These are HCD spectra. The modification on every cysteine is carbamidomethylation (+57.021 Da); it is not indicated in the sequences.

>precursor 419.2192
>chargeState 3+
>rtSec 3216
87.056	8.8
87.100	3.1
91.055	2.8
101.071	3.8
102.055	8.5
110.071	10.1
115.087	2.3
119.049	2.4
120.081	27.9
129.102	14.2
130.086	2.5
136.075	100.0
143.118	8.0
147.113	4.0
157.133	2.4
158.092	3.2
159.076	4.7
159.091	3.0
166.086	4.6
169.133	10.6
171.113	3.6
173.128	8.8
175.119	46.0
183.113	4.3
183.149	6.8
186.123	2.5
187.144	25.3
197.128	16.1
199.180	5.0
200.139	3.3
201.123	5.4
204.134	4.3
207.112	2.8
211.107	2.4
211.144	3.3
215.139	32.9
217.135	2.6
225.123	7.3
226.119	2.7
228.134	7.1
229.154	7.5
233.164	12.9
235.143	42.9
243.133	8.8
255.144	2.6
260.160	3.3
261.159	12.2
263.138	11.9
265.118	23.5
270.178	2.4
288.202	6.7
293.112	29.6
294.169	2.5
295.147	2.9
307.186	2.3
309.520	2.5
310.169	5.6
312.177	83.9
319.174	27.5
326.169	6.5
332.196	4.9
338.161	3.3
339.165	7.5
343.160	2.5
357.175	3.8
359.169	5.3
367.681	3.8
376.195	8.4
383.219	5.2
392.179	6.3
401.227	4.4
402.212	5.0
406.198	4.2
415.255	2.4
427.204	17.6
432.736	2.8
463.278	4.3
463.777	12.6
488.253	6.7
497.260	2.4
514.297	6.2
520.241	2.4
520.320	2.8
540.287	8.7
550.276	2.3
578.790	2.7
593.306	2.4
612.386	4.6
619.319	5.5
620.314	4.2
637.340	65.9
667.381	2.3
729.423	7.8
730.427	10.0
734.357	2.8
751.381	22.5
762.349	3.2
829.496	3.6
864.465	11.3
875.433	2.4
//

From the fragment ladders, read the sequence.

Given a precursor m/z of 419.2192 and a charge of 3+, the neutral mass equals 1254.636 Da.

y ladder (C-terminus first), start = water + proton (19.018):
y1 175.119: +156.101 = R
y2 312.177: +137.058 = H
y3 427.204: +115.027 = D
y4 540.287: +113.083 = L/I
y5 637.340: +97.053 = P
y6 751.381: +114.041 = N
y7 864.465: +113.084 = L/I
Gap between the last y ion and the whole peptide (MH+): 391.18 = residues left unassigned

b series | from N-terminus | start H+ (1.007):
b2 263.138: +262.131 = possibly V + Y (order not shown)
b3 392.179: +129.041 = E

Result: <gap 262.131>ELNPLDHR, incomplete where a mass is shown. Any L could be I.

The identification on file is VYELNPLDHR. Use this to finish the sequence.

- VY: calculated 262.132, observed 262.131
Total: 1254.636 Da calculated, 1254.636 Da from the precursor.

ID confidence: confident, 99%
Ion assignments:
175.119 → y1
312.177 → y2
427.204 → y3
540.287 → y4
637.340 → y5
319.174 → y5++
751.381 → y6
376.195 → y6++
864.465 → y7
432.736 → y7++
497.260 → y8++
578.790 → y9++
263.138 → b2
392.179 → b3
158.092 → y1-NH3
294.169 → y2-H2O
295.147 → y2-NH3
620.314 → y5-NH3
310.169 → y5-H2O++
734.357 → y6-NH3
367.681 → y6-NH3++
488.253 → y8-H2O++
235.143 → a2
183.149 → internal-PL-CO
200.139 → internal-LN-CO
211.144 → internal-PL
215.139 → internal-EL-CO
225.123 → internal-EL-H2O
228.134 → internal-LN
243.133 → internal-EL
265.118 → internal-YE-CO
293.112 → internal-YE
326.169 → internal-PLD
339.165 → internal-ELN-H2O
357.175 → internal-ELN
406.198 → internal-YEL
520.241 → internal-YELN
87.056 → immonium N
102.055 → immonium E
110.071 → immonium H
136.075 → immonium Y